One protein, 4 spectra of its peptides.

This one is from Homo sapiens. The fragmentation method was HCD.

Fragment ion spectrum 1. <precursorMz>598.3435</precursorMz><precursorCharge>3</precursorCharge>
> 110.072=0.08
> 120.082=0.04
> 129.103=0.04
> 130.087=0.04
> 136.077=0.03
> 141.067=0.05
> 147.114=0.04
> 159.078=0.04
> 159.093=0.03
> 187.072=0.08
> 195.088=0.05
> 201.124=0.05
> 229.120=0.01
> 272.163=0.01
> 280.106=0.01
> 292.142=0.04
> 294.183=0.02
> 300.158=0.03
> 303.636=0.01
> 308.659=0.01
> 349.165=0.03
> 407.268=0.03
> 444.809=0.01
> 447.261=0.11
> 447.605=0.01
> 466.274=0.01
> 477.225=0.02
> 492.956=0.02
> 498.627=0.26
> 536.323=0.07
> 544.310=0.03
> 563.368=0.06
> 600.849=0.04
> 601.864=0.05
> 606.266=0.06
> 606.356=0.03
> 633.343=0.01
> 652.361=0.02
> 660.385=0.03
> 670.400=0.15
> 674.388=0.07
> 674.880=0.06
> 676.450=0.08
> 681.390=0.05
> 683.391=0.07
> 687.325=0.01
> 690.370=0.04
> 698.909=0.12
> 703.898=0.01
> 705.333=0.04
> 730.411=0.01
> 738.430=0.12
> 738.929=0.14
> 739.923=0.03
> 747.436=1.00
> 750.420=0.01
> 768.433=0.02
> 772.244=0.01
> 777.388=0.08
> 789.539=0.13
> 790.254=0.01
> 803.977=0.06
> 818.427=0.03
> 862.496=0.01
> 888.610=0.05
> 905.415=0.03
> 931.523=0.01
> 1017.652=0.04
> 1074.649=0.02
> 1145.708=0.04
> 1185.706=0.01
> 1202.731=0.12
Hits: {"ADIPGHGQEVLIRLFK": "very high, 99%"}
Fragment assignments: 110.072 = imm. H, 120.082 = imm. F, 129.103 = y1-18, 130.087 = y1-17, 147.114 = y1, 159.078 = a2, 187.072 = b2, 195.088 = internal GH, 201.124 = internal DI-28, 229.120 = internal DI, 272.163 = a3, 292.142 = internal PGH, 294.183 = y2, 300.158 = b3, 349.165 = internal PGHG, 407.268 = y3, 444.809 = y7^2, 477.225 = internal PGHGQ, 498.627 = y13^3, 536.323 = y14^3, 563.368 = y4, 601.864 = y10^2, 606.266 = internal PGHGQE, 670.400 = y11^2, 676.450 = y5, 698.909 = y12^2, 738.430 = y13-18^2, 738.929 = y13-17^2, 747.436 = y13^2, 750.420 = b14^2, 789.539 = y6, 803.977 = y14^2, 888.610 = y7, 905.415 = b9, 1017.652 = y8, 1145.708 = y9, 1185.706 = y10-17, 1202.731 = y10

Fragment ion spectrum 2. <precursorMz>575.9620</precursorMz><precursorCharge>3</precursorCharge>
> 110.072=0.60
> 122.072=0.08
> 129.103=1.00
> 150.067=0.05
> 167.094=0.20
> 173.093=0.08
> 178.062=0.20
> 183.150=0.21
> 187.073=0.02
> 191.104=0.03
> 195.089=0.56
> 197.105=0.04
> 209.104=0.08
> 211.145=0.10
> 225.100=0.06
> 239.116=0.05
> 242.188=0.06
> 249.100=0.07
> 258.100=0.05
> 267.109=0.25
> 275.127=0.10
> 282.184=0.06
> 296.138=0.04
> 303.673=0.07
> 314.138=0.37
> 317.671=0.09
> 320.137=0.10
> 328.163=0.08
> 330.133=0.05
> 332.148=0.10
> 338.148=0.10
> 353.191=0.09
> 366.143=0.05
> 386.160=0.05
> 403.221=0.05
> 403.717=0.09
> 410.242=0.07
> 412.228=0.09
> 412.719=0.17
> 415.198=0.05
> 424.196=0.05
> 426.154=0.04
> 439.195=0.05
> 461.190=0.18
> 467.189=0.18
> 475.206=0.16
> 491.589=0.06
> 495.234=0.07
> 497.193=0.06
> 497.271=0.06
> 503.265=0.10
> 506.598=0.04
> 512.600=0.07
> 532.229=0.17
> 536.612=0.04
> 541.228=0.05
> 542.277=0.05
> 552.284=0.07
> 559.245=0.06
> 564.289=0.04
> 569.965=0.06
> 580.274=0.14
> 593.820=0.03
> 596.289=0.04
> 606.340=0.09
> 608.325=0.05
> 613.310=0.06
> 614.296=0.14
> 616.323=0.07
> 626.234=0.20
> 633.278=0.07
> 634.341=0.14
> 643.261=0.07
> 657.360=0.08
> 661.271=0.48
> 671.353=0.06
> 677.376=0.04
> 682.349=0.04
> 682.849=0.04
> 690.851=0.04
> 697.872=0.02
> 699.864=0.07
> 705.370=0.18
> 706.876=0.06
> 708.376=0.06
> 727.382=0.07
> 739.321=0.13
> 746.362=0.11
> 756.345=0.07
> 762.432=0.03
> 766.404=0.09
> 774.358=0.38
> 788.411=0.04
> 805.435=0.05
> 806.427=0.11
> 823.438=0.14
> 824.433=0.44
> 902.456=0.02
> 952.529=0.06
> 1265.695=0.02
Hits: {"GHHEAEIKPLAQSHAT": "very high, 99%"}
Fragment assignments: 110.072 = imm. H, 167.094 = a2, 173.093 = y2-18, 183.150 = internal PL-28, 191.104 = y2, 195.089 = b2, 197.105 = internal SH-28, 209.104 = internal HA, 211.145 = internal PL, 225.100 = internal SH, 239.116 = internal HE-28, 242.188 = internal IK, 249.100 = internal HE-18, 267.109 = internal HE, 275.127 = internal HH, 282.184 = internal PLA, 296.138 = internal SHA, 314.138 = b3-18, 320.137 = internal HEA-18, 328.163 = y3, 330.133 = internal EAE, 332.148 = b3, 338.148 = internal HEA, 403.717 = y8-18^2, 410.242 = internal PLAQ, 412.719 = y8^2, 415.198 = y4, 424.196 = internal AQSH, 461.190 = b4, 467.189 = internal HEAE, 475.206 = internal HHEA, 497.271 = internal PLAQS, 532.229 = b5, 569.965 = parent-18^3, 596.289 = y6-18, 614.296 = y6, 633.278 = a6, 643.261 = b6-18, 661.271 = b6, 690.851 = b13-18^2, 697.872 = y13^2, 699.864 = b13^2, 727.382 = y7, 746.362 = a7, 756.345 = b7-18, 766.404 = y14^2, 774.358 = b7, 806.427 = y8-18, 824.433 = y8, 902.456 = b8, 952.529 = y9, 1265.695 = y12

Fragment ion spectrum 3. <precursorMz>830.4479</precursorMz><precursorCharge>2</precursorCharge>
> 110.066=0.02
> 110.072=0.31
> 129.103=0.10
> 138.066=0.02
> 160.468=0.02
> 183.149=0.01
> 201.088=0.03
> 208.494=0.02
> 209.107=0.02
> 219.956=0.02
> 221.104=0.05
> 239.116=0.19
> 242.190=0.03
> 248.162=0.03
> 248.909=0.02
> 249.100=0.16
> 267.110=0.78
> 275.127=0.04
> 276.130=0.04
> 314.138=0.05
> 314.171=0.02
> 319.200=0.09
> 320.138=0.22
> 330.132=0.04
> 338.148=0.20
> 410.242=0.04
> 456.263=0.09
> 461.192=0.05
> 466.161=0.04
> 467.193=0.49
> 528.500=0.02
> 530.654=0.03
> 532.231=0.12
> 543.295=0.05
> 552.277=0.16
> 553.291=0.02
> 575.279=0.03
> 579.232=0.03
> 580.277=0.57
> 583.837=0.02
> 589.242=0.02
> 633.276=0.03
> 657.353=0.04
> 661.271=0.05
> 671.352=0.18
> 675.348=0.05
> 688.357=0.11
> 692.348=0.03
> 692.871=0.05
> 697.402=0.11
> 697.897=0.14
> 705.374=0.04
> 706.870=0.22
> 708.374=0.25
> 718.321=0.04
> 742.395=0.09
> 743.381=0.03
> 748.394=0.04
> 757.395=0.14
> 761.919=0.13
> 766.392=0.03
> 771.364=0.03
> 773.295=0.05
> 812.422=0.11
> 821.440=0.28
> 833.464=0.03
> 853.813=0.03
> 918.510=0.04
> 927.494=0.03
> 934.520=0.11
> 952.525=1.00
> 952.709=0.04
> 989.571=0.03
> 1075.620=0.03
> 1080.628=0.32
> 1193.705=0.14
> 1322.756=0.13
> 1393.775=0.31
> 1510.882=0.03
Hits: {"HEAEIKPLAQSHATK": "very high, 99%"}
Fragment assignments: 110.072 = imm. H, 129.103 = y1-18, 201.088 = internal EA, 209.107 = internal HA, 239.116 = a2, 242.190 = internal IK, 248.162 = y2, 249.100 = b2-18, 267.110 = b2, 314.171 = internal AEI, 319.200 = y3, 320.138 = b3-18, 330.132 = internal EAE, 338.148 = b3, 410.242 = internal PLAQ, 456.263 = y4, 467.193 = b4, 543.295 = y5, 580.277 = b5, 671.352 = y6, 697.402 = y13^2, 697.897 = y13^2 iso1, 706.870 = b13^2, 708.374 = b6, 742.395 = y7, 748.394 = b14-18^2, 757.395 = b14^2, 761.919 = y14^2, 821.440 = parent-18^2, 918.510 = b8, 934.520 = y9-18, 952.525 = y9, 1080.628 = y10, 1193.705 = y11, 1322.756 = y12, 1393.775 = y13

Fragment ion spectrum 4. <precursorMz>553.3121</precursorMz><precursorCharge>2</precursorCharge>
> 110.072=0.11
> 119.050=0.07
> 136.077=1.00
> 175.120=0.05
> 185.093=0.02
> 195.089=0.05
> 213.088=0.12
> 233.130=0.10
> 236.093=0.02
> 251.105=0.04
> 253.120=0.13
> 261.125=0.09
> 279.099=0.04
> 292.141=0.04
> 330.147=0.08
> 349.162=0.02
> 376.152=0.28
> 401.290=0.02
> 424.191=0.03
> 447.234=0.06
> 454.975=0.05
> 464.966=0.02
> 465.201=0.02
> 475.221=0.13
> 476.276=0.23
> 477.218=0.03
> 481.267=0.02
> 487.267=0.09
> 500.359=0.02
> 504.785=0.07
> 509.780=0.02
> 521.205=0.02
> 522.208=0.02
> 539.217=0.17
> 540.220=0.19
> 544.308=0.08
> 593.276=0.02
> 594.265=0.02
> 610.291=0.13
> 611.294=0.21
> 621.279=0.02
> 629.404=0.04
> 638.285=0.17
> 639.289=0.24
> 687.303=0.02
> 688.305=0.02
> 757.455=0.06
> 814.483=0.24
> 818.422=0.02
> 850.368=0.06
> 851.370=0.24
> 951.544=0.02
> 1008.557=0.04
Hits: {"PGHGQEVLIR": "very high, 99%"}
Fragment assignments: 110.072 = imm. H, 175.120 = y1, 292.141 = b3, 349.162 = b4, 401.290 = y3, 476.276 = y8^2, 477.218 = b5, 500.359 = y4, 504.785 = y9^2, 544.308 = parent-18^2, 629.404 = y5, 688.305 = b7-17, 757.455 = y6, 814.483 = y7, 818.422 = b8, 951.544 = y8, 1008.557 = y9

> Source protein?
Myoglobin (MB, P02144).

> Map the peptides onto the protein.
ADIPGHGQEVLIRLFK (20-35), PGHGQEVLIR (23-32), GHHEAEIKPLAQSHAT (81-96), HEAEIKPLAQSHATK (83-97).

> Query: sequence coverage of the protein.
covered=33; length=154 residues; coverage=21%